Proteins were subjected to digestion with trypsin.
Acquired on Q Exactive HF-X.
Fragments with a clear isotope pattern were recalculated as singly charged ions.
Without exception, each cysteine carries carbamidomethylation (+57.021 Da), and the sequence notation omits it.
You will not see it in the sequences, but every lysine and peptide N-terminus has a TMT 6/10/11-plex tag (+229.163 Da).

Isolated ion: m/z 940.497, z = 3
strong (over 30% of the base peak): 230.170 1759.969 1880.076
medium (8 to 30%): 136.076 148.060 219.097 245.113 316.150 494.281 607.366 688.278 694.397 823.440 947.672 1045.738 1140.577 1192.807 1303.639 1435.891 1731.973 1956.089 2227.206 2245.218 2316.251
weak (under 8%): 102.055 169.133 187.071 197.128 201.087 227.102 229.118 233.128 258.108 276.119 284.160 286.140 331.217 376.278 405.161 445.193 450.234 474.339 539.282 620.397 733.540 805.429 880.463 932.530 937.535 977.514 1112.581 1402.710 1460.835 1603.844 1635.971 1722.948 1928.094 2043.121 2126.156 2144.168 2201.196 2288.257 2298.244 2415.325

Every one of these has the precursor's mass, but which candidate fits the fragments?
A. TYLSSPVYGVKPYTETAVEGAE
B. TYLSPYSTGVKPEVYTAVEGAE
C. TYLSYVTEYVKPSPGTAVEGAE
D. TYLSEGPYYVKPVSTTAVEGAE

Chosen: D (TYLSEGPYYVKPVSTTAVEGAE).

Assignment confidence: firm, 99%
What each peak is: {"102.055": "imm. E", "136.076": "imm. Y", "148.060": "y1", "169.133": "internal PV-CO", "187.071": "internal EG", "197.128": "internal PV", "201.087": "y2-H2O", "219.097": "y2", "229.118": "internal VE", "230.170": "intact tag", "258.108": "y3-H2O", "276.119": "y3", "284.160": "internal PVS", "286.140": "internal VEG", "331.217": "b1", "405.161": "y4", "494.281": "b2", "607.366": "b3", "620.397": "internal YVK", "694.397": "b4", "805.429": "b5-H2O", "823.440": "b5", "880.463": "b6", "977.514": "b7", "1112.581": "a8", "1140.577": "b8", "1303.639": "b9", "1402.710": "b10", "1731.973": "a11", "1759.969": "b11", "1928.094": "a13", "1956.089": "b13", "2043.121": "b14", "2126.156": "b15-H2O", "2144.168": "b15", "2227.206": "b16-H2O", "2245.218": "b16", "2288.257": "a17", "2298.244": "b17-H2O", "2316.251": "b17", "2415.325": "b18"}